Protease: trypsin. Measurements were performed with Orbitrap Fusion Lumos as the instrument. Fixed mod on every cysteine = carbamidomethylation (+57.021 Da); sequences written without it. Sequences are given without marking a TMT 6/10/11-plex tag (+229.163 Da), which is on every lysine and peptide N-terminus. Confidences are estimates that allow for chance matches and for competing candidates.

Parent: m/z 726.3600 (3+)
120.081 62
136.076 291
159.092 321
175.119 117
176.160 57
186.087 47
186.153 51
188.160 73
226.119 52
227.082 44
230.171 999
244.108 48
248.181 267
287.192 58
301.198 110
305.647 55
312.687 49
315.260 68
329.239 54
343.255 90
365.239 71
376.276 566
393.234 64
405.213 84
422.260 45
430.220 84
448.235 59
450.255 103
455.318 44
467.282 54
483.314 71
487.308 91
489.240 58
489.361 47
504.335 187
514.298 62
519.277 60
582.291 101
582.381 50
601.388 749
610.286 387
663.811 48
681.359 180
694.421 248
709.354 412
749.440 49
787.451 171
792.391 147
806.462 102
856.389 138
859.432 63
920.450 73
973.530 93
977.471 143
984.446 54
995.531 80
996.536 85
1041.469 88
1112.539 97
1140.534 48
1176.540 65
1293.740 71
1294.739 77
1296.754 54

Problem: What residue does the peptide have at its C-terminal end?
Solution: Lysine, written K.

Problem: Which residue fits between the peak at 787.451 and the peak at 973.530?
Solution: The separation is 186.079, consistent with tryptophan (W) at residue mass 186.079.

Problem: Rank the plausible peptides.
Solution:
* GYCVM(+15.99)QGYWGEPQK (99%)

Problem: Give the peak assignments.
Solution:
136.076	Imm-Y
159.092	Imm-W
186.087	int. QG
226.119	int. PQ
230.171	tag ion
244.108	int. WG
287.192	b1
301.198	y3^2+
376.276	y1
422.260	a2
450.255	b2
487.308	y2-NH3
504.335	y2
582.291	a3
601.388	y3
610.286	b3
681.359	a4
709.354	b4
787.451	y5
792.391	b5-CH4SO
856.389	b5
920.450	b6-CH4SO
973.530	y6
977.471	b7-CH4SO
984.446	b6
1041.469	b7
1140.534	b8-CH4SO

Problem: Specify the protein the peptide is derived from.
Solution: Medium-chain acyl-CoA ligase ACSF2, mitochondrial (Acsf2, Q8VCW8), residues 465 to 478.

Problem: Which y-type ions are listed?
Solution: y1, y2, y3, y5 and y6.

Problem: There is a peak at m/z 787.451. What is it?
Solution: The peak at m/z 787.451 is the ion y5, which here means the last 5 residues (GEPQK), charge 1+.

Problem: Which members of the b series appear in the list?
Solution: b1, b2, b3, b4, b5, b6 and b7.